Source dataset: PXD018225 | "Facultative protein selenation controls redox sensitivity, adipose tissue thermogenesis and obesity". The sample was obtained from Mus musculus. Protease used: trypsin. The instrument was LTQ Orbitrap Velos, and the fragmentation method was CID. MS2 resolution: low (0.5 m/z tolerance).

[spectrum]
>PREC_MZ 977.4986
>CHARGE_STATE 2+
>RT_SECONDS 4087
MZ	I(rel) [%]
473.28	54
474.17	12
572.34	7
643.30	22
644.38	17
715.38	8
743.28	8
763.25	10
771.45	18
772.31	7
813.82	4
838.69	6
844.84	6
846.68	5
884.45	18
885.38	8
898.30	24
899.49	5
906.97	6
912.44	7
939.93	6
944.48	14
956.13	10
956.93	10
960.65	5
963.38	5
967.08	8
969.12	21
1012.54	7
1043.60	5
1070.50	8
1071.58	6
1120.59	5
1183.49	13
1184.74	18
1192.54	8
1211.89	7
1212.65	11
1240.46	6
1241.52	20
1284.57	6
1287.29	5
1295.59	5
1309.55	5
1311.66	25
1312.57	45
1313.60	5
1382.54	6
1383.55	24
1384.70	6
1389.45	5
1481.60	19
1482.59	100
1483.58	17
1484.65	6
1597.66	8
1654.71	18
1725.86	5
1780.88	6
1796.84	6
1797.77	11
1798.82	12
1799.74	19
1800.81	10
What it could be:
1. [TMT6plex]-AGDVGNC[Nethylmaleimide]VLGAPQWGR | 90%
Modified residues: a TMT 6/10/11-plex tag on the N-terminus and N-ethylmaleimide on C7; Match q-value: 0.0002; Protein's organism: Mus musculus; Order taken from the database: A1-D3, G5-N6, C7-V8, P12-R16
Peaks accounted for: 643.30 (y5) | 771.45 (y7 +GA) | 884.45 (y8 +L) | 1382.54 (y12) | 1481.60 (y13 +V) | 473.28 (b3 +[TMT6plex]-AGD) | 572.34 (b4 +V) | 743.28 (b6 +GN) | 1070.50 (b8 +C[Nethylmaleimide]V) | 1183.49 (b9 +L) | 1240.46 (b10 +G) | 1311.66 (b11 +A) | 715.38 (a6) | 1212.65 (a10) | 474.17 (b3 isotope) | 772.31 (y7 isotope) | 885.38 (y8 isotope) | 1071.58 (b8 isotope)